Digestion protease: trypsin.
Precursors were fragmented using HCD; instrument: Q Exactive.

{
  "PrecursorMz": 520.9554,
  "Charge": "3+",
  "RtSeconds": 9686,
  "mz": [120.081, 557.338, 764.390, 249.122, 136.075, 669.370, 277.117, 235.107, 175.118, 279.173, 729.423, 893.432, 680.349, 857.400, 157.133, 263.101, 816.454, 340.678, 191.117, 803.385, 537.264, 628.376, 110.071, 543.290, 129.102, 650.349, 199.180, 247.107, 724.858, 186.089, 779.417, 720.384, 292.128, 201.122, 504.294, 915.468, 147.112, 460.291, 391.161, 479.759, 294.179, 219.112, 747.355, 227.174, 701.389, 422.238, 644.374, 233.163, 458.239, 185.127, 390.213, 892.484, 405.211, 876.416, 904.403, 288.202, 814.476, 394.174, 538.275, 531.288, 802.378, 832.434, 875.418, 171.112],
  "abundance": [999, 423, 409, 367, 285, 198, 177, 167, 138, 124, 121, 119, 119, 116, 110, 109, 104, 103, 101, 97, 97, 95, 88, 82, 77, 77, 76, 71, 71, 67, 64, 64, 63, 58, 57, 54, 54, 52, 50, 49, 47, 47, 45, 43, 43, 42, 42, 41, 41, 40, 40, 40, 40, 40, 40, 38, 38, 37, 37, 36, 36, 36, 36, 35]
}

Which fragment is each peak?
| m/z | ion |
|---|---|
| 175.12 | y1 +R |
| 288.20 | y2 +I |
| 460.29 | y4 +TA |
| 557.34 | y5 +P |
| 279.17 | y5 2+ |
| 628.38 | y6 +A |
| 729.42 | y7 +T |
| 892.48 | y8 +Y |
| 669.37 | b6 |
| 832.43 | b7 +Y |
| 504.29 | b5-H2O |
| 915.47 | b8-H2O |
| 458.24 | b8-H2O 2+ |
| 157.13 | internal AI-CO |
| 171.11 | internal GI |
| 185.13 | internal AI |
| 110.07 | Imm-H |
| 120.08 | Imm-F |
| 136.08 | Imm-Y |

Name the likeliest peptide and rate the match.
HGITIFYTAPTAIR (firm, 99%)

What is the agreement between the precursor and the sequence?
Error in ppm: -1.1 (calculated m/z 520.9559).

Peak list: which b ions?
b6 and b7.

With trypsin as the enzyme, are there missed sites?
Missed cleavages: none.